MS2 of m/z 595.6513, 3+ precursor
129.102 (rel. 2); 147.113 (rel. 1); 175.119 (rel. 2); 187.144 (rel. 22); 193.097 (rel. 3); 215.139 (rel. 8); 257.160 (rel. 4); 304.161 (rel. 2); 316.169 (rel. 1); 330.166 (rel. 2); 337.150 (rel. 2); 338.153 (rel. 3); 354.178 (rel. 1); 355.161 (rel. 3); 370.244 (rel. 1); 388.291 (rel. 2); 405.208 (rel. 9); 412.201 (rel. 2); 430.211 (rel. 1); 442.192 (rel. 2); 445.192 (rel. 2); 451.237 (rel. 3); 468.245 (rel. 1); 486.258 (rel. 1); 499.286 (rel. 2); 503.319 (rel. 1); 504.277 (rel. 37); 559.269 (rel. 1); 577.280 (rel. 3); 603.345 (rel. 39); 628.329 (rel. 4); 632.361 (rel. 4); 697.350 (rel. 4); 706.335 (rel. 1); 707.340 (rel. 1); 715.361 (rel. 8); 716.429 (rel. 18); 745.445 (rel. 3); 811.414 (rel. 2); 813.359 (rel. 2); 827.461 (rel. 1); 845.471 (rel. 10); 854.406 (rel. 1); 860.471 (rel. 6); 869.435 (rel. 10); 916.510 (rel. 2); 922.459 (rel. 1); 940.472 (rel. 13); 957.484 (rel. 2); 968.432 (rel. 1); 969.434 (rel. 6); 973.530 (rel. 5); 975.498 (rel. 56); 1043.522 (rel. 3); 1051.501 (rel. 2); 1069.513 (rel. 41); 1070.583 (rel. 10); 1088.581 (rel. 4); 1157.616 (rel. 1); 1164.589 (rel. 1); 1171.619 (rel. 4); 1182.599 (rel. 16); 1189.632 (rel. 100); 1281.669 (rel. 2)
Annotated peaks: [(175.119, "y1+ +R"), (304.161, "y2+ +E"), (405.208, "y3+ +T"), (504.277, "y4+ +V"), (603.345, "y5+ +V"), (716.429, "y6+ +L"), (845.471, "y7+ +E"), (916.510, "y8+ +A"), (973.530, "y9+ +G"), (1070.583, "y10+ +P"), (1157.616, "y11+ +S"), (257.160, "b2+ +[+57.0215]-AK"), (370.244, "b3+ +I"), (499.286, "b4+ +E"), (628.329, "b5+ +E"), (715.361, "b6+ +S"), (869.435, "b8+ +PG"), (940.472, "b9+ +A"), (1069.513, "b10+ +E"), (1182.599, "b11+ +L"), (1281.669, "b12+ +V"), (827.461, "y7-H2O+"), (697.350, "b6-H2O+"), (922.459, "b9-H2O+"), (1051.501, "b10-H2O+"), (1164.589, "b11-H2O+"), (330.166, "internal VTE"), (355.161, "internal PGAE"), (468.245, "internal PGAEL")]
Sequence: [+57.0215]-AKIEESPGAELVVTER (weak); or AK[+57.0215]IEESPGAELVVTER (very weak)
Neutral mass: 1783.932 Da

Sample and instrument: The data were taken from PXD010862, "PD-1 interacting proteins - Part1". The sample analysed here came from Mus musculus. Sample conditions: material: CD4+ effector T cells; extract: Strep-Tactin affinity purification of PD-1 complexes. Proteins were proteolysed with trypsin. MS/MS acquired on Orbitrap Fusion Lumos. Where isotope peaks gave a fragment's charge, it was converted to its singly charged m/z.